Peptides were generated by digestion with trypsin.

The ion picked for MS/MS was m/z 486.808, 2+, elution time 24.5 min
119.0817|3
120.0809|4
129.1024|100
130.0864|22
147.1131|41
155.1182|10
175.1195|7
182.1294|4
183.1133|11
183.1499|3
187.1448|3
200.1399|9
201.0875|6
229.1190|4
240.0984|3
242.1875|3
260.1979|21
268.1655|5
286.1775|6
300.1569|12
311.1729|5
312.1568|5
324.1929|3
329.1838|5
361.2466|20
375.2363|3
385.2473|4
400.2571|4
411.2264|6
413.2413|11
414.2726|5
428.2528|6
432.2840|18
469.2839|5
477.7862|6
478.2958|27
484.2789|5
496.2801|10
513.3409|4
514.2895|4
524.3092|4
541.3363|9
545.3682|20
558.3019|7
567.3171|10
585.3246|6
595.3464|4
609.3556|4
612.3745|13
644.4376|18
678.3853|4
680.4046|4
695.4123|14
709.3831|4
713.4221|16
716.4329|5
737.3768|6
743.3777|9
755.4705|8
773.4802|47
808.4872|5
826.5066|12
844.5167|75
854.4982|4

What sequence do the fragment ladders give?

The precursor has m/z 486.808 and charge 2+, which gives a neutral mass of 971.601 Da.

The y series goes from the C-terminus, and its starting value is water plus a proton (19.018):
y1 147.1131: +128.0953 = K
y2 260.1979: +113.0848 = L/I
y3 361.2466: +101.0487 = T
y4 432.2840: +71.0374 = A
y5 545.3682: +113.0842 = L/I
y6 644.4376: +99.0694 = V
y7 773.4802: +129.0426 = E
y8 844.5167: +71.0365 = A
MH+ - last y ion: 128.09 = K

The b ladder begins at 1.007 (a proton) and is read from the N-terminus:
b2 200.1399: +199.1326 = possibly A + K
b3 329.1838: +129.0439 = E
b4 428.2528: +99.0690 = V
b5 541.3363: +113.0835 = L/I
b6 612.3745: +71.0382 = A
b7 713.4221: +101.0476 = T
b8 826.5066: +113.0845 = L/I
Subtract the last b ion from the whole peptide (MH+, less water): 128.09 = K

Matched peptide: KAEVLATLK. Calculated mass: 971.602 Da. These steps cannot tell L from I.

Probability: 0.99
Fragment ions:
147.1131	y1
260.1979	y2
361.2466	y3
432.2840	y4
545.3682	y5
644.4376	y6
773.4802	y7
844.5167	y8
200.1399	b2
329.1838	b3
428.2528	b4
541.3363	b5
612.3745	b6
713.4221	b7
826.5066	b8
129.1024	y1-18
130.0864	y1-17
242.1875	y2-18
414.2726	y4-18
755.4705	y7-18
182.1294	b2-18
183.1133	b2-17
311.1729	b3-18
312.1568	b3-17
411.2264	b4-17
524.3092	b5-17
595.3464	b6-17
695.4123	b7-18
400.2571	a4
513.3409	a5
478.2958	p-17(2+)
201.0875	internal-AE
229.1190	internal-EV
268.1655	internal-LAT-18
286.1775	internal-LAT
300.1569	internal-AEV
385.2473	internal-VLAT
413.2413	internal-AEVL